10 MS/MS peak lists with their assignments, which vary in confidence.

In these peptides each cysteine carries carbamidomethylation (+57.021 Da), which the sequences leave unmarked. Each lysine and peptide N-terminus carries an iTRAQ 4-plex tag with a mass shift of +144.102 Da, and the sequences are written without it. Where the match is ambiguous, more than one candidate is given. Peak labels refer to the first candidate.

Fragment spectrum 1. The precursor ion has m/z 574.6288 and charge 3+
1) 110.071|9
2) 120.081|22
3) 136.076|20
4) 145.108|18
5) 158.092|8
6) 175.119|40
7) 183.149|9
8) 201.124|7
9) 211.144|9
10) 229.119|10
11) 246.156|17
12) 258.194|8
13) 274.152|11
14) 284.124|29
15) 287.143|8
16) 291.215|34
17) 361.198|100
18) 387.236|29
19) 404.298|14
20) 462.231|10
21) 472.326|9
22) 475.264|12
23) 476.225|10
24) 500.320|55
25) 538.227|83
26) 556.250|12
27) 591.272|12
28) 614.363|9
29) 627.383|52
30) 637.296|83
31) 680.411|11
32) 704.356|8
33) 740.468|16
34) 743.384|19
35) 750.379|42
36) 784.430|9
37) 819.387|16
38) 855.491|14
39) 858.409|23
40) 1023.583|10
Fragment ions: none
Likeliest peptide: no reliable match
Neutral mass: 1720.865 Da

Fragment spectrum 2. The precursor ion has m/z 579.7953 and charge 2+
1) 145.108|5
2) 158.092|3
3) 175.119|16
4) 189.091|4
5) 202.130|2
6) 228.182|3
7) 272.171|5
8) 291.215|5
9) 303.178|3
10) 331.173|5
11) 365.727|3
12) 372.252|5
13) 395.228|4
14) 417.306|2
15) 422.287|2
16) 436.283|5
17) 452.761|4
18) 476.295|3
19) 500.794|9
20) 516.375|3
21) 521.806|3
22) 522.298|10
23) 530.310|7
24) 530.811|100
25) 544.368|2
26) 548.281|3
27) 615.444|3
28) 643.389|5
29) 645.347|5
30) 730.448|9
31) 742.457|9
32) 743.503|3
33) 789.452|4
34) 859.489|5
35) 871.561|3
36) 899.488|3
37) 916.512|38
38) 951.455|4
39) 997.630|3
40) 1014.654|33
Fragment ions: none
Likeliest peptide: none found
Neutral mass: 1157.576 Da

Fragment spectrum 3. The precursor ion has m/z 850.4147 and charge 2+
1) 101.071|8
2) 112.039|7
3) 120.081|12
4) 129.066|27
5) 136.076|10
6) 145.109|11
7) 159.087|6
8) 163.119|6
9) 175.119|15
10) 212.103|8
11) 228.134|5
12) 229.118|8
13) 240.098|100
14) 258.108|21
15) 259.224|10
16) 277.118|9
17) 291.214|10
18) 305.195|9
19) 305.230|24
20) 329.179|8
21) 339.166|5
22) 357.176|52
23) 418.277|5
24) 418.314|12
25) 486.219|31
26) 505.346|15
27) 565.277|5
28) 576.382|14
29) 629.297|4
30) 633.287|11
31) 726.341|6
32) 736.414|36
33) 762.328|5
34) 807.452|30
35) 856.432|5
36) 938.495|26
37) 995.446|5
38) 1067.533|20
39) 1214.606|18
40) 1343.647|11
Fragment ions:
m/z 145.109: whole tag
m/z 175.119: y1+
m/z 633.287: y5+
m/z 762.328: y6+
m/z 938.495: b5+
m/z 1067.533: b6+
Likeliest peptide: M[Oxidation]KNM[Oxidation]LEEEEAR
ID confidence: 40%
Other candidates: none
Neutral mass: 1698.815 Da

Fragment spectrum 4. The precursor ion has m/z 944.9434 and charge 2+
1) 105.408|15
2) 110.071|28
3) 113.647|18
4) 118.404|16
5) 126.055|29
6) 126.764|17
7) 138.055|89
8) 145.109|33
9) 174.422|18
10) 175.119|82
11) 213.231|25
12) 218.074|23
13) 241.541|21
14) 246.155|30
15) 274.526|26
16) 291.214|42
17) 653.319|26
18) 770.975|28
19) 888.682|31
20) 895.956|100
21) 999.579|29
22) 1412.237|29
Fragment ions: none
Likeliest peptide: not identified
Neutral mass: 1887.872 Da

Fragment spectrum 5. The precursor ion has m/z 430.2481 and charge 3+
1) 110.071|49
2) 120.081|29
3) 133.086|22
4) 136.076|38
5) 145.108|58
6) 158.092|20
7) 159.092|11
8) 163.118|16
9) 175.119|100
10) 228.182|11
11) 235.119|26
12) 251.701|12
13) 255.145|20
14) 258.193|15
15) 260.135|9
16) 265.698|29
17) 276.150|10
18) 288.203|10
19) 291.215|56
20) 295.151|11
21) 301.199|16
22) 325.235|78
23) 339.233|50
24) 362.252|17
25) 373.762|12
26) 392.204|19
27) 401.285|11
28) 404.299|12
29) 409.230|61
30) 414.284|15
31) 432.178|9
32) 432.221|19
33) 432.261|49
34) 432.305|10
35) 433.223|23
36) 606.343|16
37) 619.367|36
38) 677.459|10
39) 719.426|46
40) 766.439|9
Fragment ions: none
Likeliest peptide: none found
Neutral mass: 1287.722 Da

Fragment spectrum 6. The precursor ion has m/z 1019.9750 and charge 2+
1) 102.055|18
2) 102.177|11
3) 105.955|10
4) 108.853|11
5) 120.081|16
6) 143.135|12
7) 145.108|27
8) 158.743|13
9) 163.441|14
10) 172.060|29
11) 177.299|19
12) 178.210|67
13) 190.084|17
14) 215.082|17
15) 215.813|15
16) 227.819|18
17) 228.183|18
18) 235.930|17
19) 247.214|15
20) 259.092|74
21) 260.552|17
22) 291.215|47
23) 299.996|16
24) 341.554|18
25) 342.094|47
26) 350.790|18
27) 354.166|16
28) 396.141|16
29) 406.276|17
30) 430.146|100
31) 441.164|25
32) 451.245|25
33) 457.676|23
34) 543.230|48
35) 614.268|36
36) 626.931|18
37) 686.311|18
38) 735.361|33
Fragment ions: none
Likeliest peptide: no peptide assigned
Neutral mass: 2037.935 Da

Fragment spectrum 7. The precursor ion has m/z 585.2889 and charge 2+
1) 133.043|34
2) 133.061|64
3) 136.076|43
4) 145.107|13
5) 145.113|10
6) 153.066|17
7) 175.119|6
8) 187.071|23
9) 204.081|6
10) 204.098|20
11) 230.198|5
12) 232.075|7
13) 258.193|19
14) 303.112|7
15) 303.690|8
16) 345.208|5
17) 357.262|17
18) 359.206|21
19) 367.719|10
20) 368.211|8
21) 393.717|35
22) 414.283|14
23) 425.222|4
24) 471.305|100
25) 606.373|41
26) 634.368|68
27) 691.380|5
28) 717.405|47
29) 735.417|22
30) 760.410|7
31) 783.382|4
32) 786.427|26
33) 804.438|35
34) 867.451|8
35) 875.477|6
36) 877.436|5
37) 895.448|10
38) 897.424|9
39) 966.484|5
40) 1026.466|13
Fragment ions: none
Likeliest peptide: no peptide assigned
Neutral mass: 1168.563 Da

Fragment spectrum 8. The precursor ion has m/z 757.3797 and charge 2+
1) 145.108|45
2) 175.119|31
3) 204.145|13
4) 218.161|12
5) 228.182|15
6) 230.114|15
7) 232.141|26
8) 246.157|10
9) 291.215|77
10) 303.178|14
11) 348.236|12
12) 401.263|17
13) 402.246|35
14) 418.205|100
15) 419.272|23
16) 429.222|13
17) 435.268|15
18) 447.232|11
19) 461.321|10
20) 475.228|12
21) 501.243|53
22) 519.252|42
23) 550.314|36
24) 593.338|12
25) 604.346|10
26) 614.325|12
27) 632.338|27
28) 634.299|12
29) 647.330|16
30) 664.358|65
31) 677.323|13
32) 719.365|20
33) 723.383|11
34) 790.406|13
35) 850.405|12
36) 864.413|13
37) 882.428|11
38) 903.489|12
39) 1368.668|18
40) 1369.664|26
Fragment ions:
m/z 145.108: whole tag
m/z 175.119: y1+
m/z 218.161: a1+
m/z 246.157: b1+
m/z 303.178: b2+
m/z 501.243: y5-H2O+
m/z 519.252: y5+
m/z 614.325: y6-H2O+
m/z 632.338: y6+
Likeliest peptide: TGM[Oxidation]VDFALESGAR
ID confidence: 40%
Other candidates: none
Neutral mass: 1512.745 Da

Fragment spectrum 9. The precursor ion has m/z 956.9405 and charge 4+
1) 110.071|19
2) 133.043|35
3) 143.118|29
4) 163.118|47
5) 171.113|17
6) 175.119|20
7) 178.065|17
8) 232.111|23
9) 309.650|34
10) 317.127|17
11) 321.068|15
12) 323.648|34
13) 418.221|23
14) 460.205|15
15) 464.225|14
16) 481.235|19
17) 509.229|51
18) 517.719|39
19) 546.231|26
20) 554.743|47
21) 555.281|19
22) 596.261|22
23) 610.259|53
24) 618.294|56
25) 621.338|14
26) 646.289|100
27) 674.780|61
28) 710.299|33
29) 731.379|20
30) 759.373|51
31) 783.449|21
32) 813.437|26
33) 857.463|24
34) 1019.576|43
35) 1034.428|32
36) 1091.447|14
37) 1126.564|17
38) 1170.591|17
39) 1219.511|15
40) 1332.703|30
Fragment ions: none
Likeliest peptide: unknown
Neutral mass: 3823.733 Da

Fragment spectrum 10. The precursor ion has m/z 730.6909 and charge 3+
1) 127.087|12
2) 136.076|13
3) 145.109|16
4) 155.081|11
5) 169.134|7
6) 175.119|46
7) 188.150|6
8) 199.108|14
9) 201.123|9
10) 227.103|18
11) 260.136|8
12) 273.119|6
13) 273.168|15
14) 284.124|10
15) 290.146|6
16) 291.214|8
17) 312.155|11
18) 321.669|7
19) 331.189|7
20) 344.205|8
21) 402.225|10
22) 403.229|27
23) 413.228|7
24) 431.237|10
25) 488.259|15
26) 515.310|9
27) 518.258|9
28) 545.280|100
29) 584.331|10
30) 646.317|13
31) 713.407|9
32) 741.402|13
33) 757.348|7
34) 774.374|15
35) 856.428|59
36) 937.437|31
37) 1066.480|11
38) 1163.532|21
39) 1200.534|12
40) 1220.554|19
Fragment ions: none
Likeliest peptide: no reliable match
Neutral mass: 2189.051 Da

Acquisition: The specimen is from Mus musculus. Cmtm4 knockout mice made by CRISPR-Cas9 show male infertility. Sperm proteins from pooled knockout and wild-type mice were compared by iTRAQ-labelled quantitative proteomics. The sample: material: sperm; itraq mix: Cmtm4 knockout and wild type. enzyme=trypsin. These spectra were measured on Q Exactive.